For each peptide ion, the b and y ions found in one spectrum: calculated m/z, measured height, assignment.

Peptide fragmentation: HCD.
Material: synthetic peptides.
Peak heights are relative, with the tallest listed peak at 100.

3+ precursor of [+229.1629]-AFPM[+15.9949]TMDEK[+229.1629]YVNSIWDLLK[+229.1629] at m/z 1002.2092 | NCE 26
301.21   67 b1+
376.28   67 y1+
448.28   100 b2+
489.36   33 y2+
602.44   100 y3+
903.55   67 y5+
983.57   67 y12++
1202.09   33 b16++
1217.71   33 y8+
1279.18   33 y17++

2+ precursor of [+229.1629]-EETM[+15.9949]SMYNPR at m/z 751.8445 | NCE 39
175.12   33 y1+
272.17   80 y2+
359.21   100 b1+
386.21   14 y3+
488.26   62 b2+
549.28   17 y4+
589.30   38 b3+
680.32   27 y5+
736.34   11 b4+
767.35   30 y6+
823.37   23 b5+
954.41   14 b6+
1117.47   5 b7+
1231.52   5 b8+
1328.57   3 b9+

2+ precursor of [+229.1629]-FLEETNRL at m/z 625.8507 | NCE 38
288.20   8 y2+
377.24   92 b1+
402.25   8 y3+
490.32   62 b2+
503.29   46 y4+
560.30   46 b7++
619.37   100 b3+
632.34   38 y5+
748.41   85 b4+
761.38   38 y6+
849.46   31 b5+
874.46   46 y7+
963.50   23 b6+